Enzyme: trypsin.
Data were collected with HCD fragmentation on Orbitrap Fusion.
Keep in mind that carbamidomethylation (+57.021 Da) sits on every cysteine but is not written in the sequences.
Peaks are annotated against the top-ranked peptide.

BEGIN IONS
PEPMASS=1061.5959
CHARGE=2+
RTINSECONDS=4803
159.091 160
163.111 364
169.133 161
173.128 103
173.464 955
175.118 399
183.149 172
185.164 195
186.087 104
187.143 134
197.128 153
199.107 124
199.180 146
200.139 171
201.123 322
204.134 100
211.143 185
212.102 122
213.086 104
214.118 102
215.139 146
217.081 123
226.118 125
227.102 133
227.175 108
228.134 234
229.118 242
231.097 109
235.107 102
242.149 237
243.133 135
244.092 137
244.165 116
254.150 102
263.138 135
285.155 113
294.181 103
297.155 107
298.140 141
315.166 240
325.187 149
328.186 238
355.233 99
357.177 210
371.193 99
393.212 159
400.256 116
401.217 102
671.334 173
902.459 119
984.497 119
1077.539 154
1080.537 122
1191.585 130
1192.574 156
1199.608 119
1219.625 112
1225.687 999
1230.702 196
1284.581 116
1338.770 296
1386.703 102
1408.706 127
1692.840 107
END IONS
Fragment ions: y(1) (175.118); y(8) (902.459); y(11) (1225.687); y(12) (1338.770); b(2) (201.123); b(3) (315.166); b(6) (671.334); b(3)-H2O (297.155); b(3)-NH3 (298.140); a(2) (173.128); int(LLQ) (355.233); int(IQD) (357.177)
What it could be:
  ISNIQDILPLLQSVVQEGR (probable)
PTMs: none; Calculated monoisotopic mass: 2121.1794 Da; Precursor mass error: -1.0 ppm; Intensity explained: 28%; Bonds covered: 7 of 18; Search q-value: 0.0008; Neutral mass: 2121.177 Da